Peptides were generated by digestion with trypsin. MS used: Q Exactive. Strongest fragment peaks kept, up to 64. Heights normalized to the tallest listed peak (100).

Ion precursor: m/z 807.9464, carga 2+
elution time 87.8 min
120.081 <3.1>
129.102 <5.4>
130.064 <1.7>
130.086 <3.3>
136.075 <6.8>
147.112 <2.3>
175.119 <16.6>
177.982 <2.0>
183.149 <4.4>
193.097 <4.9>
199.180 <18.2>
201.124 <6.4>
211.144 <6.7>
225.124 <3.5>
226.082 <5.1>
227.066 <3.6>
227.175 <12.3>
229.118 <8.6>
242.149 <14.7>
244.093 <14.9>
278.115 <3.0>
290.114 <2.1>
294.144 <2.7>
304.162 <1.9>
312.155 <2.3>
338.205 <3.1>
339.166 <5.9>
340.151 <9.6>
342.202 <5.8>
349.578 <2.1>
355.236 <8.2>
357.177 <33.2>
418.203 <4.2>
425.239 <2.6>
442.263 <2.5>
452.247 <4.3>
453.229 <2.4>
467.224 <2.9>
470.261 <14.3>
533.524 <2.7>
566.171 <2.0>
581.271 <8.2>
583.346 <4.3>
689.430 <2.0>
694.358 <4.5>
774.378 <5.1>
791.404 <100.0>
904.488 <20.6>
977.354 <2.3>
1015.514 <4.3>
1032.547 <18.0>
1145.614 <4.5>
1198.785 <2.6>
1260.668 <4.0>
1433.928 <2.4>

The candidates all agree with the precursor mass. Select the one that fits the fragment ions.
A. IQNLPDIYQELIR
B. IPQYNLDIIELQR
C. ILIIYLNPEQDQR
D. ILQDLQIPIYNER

Best fit: D
A count of matched b and y ions gives 2 for A, 2 for B, 3 for C and 14 for D.

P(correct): 99%
Peak labels: 791.40 [y6]; 357.18 [int(LQD)]; 904.49 [y7]; 199.18 [a2]; 1032.55 [y8]; 175.12 [y1]; 244.09 [int(QD)]; 242.15 [int(LQ)]; 470.26 [b4]; 227.18 [b2]; 229.12 [int(DL)]; 355.24 [b3]; 581.27 [y4]; 136.08 [imm Y]; 211.14 [int(IP)]; 201.12 [int(DL-CO)]; 774.38 [y6-NH3]; 694.36 [y5]; 1145.61 [y9]; 183.15 [int(IP-CO)]; 583.35 [b5]; 1015.51 [y8-NH3]; 452.25 [b4-H2O]; 418.20 [y3]; 1260.67 [y10]; 338.21 [b3-NH3]; 278.12 [int(YN)]; 442.26 [a4]; 453.23 [b4-NH3]; 304.16 [y2]